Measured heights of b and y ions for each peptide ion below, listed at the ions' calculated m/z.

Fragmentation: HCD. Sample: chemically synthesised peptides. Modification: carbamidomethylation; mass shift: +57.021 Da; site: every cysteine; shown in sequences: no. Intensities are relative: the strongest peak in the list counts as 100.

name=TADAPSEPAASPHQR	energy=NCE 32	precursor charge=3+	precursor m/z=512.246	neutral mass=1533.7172
       m/z     I(rel)        ion
   173.092         44         b2
   175.119          4         y1
   220.622          1       y3²⁺
   269.148          4       y4²⁺
   288.119         61         b3
   303.178          4         y2
   312.664          2       y5²⁺
   348.183          2       y6²⁺
   359.156         10         b4
   383.701          2       y7²⁺
   432.228         50       y8²⁺
   440.236          3         y3
   456.209          1         b5
   496.749          4       y9²⁺
   537.289         26         y4
   540.265          5      y10²⁺
   543.241          1         b6
   588.791         62      y11²⁺
   624.310         31      y12²⁺
   624.321         31         y5
   672.284          3         b7
   681.823          3      y13²⁺
   695.358         19         y6
   717.342          1      y14²⁺
   766.395         12         y7
   840.373          1         b9
   863.448        100         y8
   992.491          7         y9
  1079.523         10        y10
  1176.576          2        y11

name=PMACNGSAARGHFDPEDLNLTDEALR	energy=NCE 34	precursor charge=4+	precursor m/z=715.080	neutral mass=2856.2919
       m/z     I(rel)        ion
   175.119         34         y1
   229.101         27         b2
   288.203          9         y2
   300.138         15         b3
   359.240         19         y3
   460.168          5         b4
   488.283         45         y4
   491.543         25      b14³⁺
   566.909          7      b16³⁺
   603.310         53         y5
   605.251         47      b17³⁺
   642.946          3      b18³⁺
   679.298         13      b13²⁺
   680.960          5      b19³⁺
   693.349          6      y12²⁺
   704.357        100         y6
   736.812         66      b14²⁺
   817.441         34         y7
   849.859          9      b16²⁺
   907.373         41      b17²⁺
   931.484         34         y8
   963.915         13      b18²⁺
  1020.936          7      b19²⁺
  1044.568          6         y9
  1142.551          6      y21²⁺
  1159.595          6        y10
  1385.691          4        y12
  1472.616          7        b14

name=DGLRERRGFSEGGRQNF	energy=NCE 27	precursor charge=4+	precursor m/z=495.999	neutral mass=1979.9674
       m/z     I(rel)        ion
   166.086         87         y1
   173.056          7         b2
   280.129          8         y2
   295.167          6       b7³⁺
   314.174         11       b8³⁺
   392.207         19      b10³⁺
   435.222         77      b11³⁺
   442.241         10         b4
   442.246         10       b7²⁺
   454.229         21      b12³⁺
   470.904         81      y12³⁺
   473.236         21      b13³⁺
   513.919          9      y13³⁺
   525.270         28      b14³⁺
   567.956         37      b15³⁺
   571.283         24         b5
   605.970        100      b16³⁺
   621.310         15         y5
   678.332         39         y6

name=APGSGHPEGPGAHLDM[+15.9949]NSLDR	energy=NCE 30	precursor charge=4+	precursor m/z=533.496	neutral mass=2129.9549
       m/z     I(rel)        ion
   169.097         18         b2
   175.119         17         y1
   226.119          6         b3
   254.119          2       b6²⁺
   290.146          2         y2
   422.539          3      b14³⁺
   472.715          4      b11²⁺
   490.229          7       y8²⁺
   507.231          9         b6
   508.233          6      b12²⁺
   542.251         59      y15³⁺
   558.759          6       y9²⁺
   594.277          7      y10²⁺
   604.305          6         y5
   606.944          3      y17³⁺
   635.955          8      y18³⁺
   654.962        100      y19³⁺
   671.314          7      y12²⁺
   687.313         45      y20³⁺
   699.825         23      y13²⁺
   751.340          8         y6
   764.336          7      b16²⁺
   764.346          7      y14²⁺
   812.873         34      y15²⁺
   866.367         11         y7
   944.422          4        b11
   979.451          7         y8

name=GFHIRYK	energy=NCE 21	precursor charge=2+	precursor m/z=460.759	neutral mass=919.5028
       m/z     I(rel)        ion
   147.113          7         y1
   205.097          4         b2
   306.174          1       b5²⁺
   310.176          8         y2
   342.156         22         b3
   358.714        100       y5²⁺
   387.706          5       b6²⁺
   432.248          8       y6²⁺
   455.240          5         b4
   466.277         12         y3
   579.361         31         y4
   611.341          7         b5
   716.420         17         y5
   774.405          4         b6

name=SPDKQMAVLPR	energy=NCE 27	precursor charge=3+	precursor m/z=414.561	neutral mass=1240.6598
       m/z     I(rel)        ion
   136.589          2       y2²⁺
   175.119         45         y1
   185.092         10         b2
   272.172         75         y2
   300.119          3         b3
   344.160          4       b6²⁺
   379.679          6       b7²⁺
   385.256         58         y3
   428.214         10         b4
   471.781          5       y8²⁺
   484.324        100         y4
   529.295         17       y9²⁺
   534.281          5      b10²⁺
   555.361         40         y5
   556.273         20         b5
   577.821          9      y10²⁺
   686.402         10         y6
   687.313         12         b6
   758.350         19         b7
   814.460          7         y7
   857.419          7         b8

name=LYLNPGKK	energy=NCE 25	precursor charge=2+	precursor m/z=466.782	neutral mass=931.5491
       m/z     I(rel)        ion
   147.113          5         y1
   272.166          1       y5²⁺
   275.208          1         y2
   277.155         50         b2
   328.708          5       y6²⁺
   332.229          1         y3
   390.239          6         b3
   410.240         17       y7²⁺
   429.282         26         y4
   504.282          4         b4
   543.325         24         y5
   601.334          1         b5
   656.409        100         y6
   658.356          1         b6
   786.451          1         b7
   819.472         26         y7

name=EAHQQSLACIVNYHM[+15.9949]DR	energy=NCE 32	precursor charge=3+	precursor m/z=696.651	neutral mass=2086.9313
       m/z     I(rel)        ion
   175.119         42         y1
   201.087          2         b2
   287.624         19       y4²⁺
   290.146         13         y2
   338.146         48         b3
   341.151          5       b6²⁺
   369.155         15       y5²⁺
   397.693         10       b7²⁺
   426.177         26       y6²⁺
   433.212         18       b8²⁺
   437.181         27         y3
   466.204         25         b4
   475.711         27       y7²⁺
   513.227         19       b9²⁺
   532.253          9       y8²⁺
   569.769          6      b10²⁺
   574.240         59         y4
   594.263         21         b5
   612.268         12       y9²⁺
   619.303          2      b11²⁺
   647.787         10      y10²⁺
   676.325          4      b12²⁺
   681.295         29         b6
   704.329          4      y11²⁺
   737.304         42         y5
   747.845          8      y12²⁺
   757.856          2      b13²⁺
   794.379         30         b7
   811.874          5      y13²⁺
   826.386         10      b14²⁺
   851.346        100         y6
   865.416         67         b8
   875.904          3      y14²⁺
   944.433          1      y15²⁺
   950.415         62         y7
  1025.447         55         b9
  1063.499         15         y8
  1138.531         16        b10
  1223.530         12         y9
  1237.599          5        b11
  1294.567          6        y10
  1351.642          2        b12
  1407.651          2        y11
  1494.683          2        y12
  1514.706          1        b13

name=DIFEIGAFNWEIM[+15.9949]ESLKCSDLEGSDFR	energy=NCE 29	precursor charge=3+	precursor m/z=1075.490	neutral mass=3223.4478
       m/z     I(rel)        ion
   175.119         24         y1
   229.118         70         b2
   322.187         60         y2
   376.187         71         b3
   505.229        100         b4
   581.268         28         y5
   618.313         13         b5
   657.293         13      y11²⁺
   710.310         10         y6
   746.372         11         b7
   823.394         24         y7
   893.440         13         b8
   951.932         10      y16²⁺
  1016.454         18      y17²⁺
  1025.453         13         y9
  1109.493         13      y18²⁺
  1166.515         13      y19²⁺
  1185.484         24        y10
  1275.567         24      y21²⁺
  1304.078         59      y22²⁺
  1313.579         15        y11
  1360.620         16      y23²⁺